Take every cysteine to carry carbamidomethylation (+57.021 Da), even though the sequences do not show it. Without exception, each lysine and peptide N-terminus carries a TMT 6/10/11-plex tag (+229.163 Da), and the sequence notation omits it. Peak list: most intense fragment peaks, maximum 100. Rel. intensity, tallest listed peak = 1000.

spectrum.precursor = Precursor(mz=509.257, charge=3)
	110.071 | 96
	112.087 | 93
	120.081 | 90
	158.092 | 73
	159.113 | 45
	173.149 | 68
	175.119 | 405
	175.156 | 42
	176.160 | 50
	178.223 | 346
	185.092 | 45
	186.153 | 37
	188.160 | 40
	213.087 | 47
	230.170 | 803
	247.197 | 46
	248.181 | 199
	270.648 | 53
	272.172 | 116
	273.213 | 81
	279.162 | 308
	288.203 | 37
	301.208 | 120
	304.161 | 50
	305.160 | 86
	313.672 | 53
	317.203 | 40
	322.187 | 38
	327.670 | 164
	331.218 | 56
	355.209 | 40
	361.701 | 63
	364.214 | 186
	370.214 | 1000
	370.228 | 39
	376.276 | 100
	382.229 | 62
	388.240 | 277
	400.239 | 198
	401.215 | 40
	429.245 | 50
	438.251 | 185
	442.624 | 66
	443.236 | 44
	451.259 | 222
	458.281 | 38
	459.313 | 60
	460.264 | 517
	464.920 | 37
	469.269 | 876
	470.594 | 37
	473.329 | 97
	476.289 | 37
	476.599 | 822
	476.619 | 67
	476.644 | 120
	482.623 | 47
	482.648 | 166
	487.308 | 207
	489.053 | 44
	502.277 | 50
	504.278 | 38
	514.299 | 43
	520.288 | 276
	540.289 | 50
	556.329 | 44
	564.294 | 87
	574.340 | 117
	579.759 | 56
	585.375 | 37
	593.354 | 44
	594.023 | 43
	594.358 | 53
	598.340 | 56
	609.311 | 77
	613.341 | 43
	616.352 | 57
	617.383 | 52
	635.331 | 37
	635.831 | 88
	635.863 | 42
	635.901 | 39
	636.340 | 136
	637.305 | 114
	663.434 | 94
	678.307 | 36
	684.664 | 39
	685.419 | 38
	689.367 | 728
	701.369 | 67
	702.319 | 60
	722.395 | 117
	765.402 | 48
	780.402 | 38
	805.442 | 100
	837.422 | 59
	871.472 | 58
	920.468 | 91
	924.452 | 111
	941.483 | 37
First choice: ASVSDLS[Phospho]PRER
Estimated probability: 99%
Molecular formula: C57[13C]4H106N18[15N]O24P
Theoretical neutral mass: 1524.7500 Da
Share of listed intensity explained: 48%
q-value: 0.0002
Source protein: Thyroid hormone receptor-associated protein 3 (Thrap3, Q569Z6)
Residues: 237-247
Order not shown by the fragments: L6-S7
Peak labels: 370.214 (y6-H3PO4^2) | 476.599 (p-H3PO4^3) | 230.170 (intact tag) | 689.367 (b5) | 460.264 (y3) | 175.119 (y1) | 279.162 (y4^2) | 388.240 (b2) | 487.308 (b3) | 301.208 (b1) | 574.340 (b4) | 112.087 (imm(R-NH3)) | 564.294 (y10-H3PO4^2) | 273.213 (a1) | 158.092 (y1-NH3) | 459.313 (a3) | 871.472 (b7-H3PO4) | 313.672 (y5-H3PO4^2) | 270.648 (y4-NH3^2) | 304.161 (y2) | 540.289 (y4-NH3) | 556.329 (b4-H2O) | 443.236 (y3-NH3) | 370.228 (b2-H2O) | 941.483 (y8-H3PO4)

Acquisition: The sample analysed here came from Mus musculus. Recorded for this sample: strain: mouse embryonic fibroblasts; material: cells; medium: 25 mM glucose medium; extract: Fe-NTA phosphopeptide enrichment; mixed genotypes: IRE1 knockout and IRE1 knockout with IRE1-HA re-expression. Protease: trypsin. The peptide ions were fragmented by HCD; the mass spectrometer was Orbitrap Fusion Lumos.